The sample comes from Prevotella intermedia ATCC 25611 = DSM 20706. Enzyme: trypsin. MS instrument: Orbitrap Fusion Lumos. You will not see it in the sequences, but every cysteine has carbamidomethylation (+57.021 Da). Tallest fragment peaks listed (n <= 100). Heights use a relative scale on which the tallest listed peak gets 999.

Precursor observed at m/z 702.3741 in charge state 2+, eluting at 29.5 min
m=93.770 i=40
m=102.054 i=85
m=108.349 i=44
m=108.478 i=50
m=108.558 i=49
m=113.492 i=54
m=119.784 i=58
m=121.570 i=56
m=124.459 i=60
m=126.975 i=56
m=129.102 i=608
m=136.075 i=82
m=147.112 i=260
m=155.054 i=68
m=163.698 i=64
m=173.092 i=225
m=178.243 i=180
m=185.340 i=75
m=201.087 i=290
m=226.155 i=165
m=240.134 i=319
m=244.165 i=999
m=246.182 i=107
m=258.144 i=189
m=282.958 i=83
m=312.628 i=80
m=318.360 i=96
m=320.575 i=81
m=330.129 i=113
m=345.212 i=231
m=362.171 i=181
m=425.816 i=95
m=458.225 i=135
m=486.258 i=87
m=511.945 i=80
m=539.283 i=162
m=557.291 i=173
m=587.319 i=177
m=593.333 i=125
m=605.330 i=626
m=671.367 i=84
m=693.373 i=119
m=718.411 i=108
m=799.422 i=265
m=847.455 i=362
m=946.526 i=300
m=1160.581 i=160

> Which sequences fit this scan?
{"AEQ(+0.98)KVEIPYTPK": "confident, 99%"}

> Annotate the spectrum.
y1 at 147.112, y2 at 244.165, y3 at 345.212, y5 at 605.330, y6 at 718.411, y7 at 847.455, y8 at 946.526, b2 at 201.087, b3 at 330.129, b4 at 458.225, b5 at 557.291, b7 at 799.422, b10 at 1160.581, y1-H2O at 129.102, y2-H2O at 226.155, y5-H2O at 587.319, y10-H2O^2 at 593.333, b5-H2O at 539.283, a2 at 173.092, parent-H2O^2 at 693.373, int. Q(+0.98)K at 258.144, int. PYT at 362.171, int. EQ(+0.98)KV at 486.258, Imm-E at 102.054, Imm-Y at 136.075

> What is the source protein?
Peptidase (CTM50_07805, A0A246EVP6), residues 579 to 590; the same sequence is also encoded elsewhere (other genes: 8).